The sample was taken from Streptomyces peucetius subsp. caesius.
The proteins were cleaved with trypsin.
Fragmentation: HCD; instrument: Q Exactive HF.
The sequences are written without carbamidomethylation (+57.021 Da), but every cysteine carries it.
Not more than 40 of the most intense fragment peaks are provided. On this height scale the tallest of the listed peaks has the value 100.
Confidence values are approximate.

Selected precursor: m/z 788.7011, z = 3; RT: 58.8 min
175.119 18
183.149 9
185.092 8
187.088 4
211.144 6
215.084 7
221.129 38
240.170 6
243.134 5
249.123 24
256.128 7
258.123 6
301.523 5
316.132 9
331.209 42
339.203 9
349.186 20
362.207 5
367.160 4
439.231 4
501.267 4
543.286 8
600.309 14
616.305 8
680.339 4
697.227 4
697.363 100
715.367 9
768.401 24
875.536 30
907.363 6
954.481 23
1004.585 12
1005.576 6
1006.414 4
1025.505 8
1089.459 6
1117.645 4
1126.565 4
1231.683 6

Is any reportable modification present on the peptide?
No, there is none to report.

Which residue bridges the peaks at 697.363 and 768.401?
The step is 71.038; alanine (A) has residue mass 71.037 and matches it.

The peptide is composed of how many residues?
Number of residues: 22.

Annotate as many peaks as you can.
[(175.119, "y1"), (221.129, "a2"), (243.134, "internal LE"), (249.123, "b2"), (258.123, "internal AW"), (331.209, "y3"), (349.186, "y7++"), (362.207, "b3"), (367.160, "internal PGPD"), (543.286, "y5"), (600.309, "y6"), (680.339, "y7-NH3"), (697.363, "y7"), (768.401, "y8"), (907.363, "b8"), (954.481, "y9"), (1126.565, "y11")]

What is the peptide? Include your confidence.
TFLEDGDEVTMTAWAPGPDGVR
Chance of being right: 99%